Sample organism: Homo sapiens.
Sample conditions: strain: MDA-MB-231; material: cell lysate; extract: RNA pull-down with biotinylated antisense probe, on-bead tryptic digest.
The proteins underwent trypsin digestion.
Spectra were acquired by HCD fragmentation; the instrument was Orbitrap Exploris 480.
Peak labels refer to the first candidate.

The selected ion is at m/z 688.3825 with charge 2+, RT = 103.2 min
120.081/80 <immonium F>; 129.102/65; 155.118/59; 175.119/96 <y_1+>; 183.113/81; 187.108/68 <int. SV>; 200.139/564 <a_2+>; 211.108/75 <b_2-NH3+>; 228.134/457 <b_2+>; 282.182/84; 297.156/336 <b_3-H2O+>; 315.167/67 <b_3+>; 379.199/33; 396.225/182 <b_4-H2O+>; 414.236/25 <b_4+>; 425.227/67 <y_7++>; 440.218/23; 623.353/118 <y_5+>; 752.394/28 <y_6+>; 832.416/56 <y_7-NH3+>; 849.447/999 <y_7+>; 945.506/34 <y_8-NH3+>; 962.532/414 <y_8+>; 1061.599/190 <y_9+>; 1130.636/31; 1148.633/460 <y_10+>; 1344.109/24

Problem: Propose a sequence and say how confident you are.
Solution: NLSVLPESTLFR [0.99]

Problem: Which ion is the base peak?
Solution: mz=849.447; ion=y_7+; description=the last 7 residues (PESTLFR), charge 1+

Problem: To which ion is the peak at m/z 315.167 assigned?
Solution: The ion at m/z 315.167 is b_3+, corresponding to the first 3 residues (NLS), charge 1+.

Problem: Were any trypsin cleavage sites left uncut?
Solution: None were missed.